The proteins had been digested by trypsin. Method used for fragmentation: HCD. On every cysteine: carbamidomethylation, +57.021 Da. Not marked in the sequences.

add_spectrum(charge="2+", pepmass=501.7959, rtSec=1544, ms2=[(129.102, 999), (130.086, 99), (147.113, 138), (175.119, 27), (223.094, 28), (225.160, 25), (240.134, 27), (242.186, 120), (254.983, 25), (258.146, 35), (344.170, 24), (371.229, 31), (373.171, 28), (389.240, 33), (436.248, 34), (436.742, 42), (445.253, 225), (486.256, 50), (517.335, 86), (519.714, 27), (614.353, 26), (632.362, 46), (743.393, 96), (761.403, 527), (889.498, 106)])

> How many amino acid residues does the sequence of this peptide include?
Peptide length = 8 residues.

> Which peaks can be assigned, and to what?
129.102: y1-H2O+, 130.086: y1-NH3+, 147.113: y1+, 225.160: b2-NH3+, 242.186: b2+, 258.146: y2-H2O+, 371.229: b3+, 373.171: int KED, 389.240: y3+, 436.248: y7-H2O++, 436.742: y7-NH3++, 445.253: y7++, 486.256: b4+, 517.335: y4+, 614.353: b5+, 632.362: y5+, 743.393: y6-H2O+, 761.403: y6+, 889.498: y7+

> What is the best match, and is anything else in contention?
LKEDKLEK, probability 0.99

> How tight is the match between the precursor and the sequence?
Error in ppm: +1.5 (calculated m/z 501.7951).

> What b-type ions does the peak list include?
b2, b3, b4 and b5.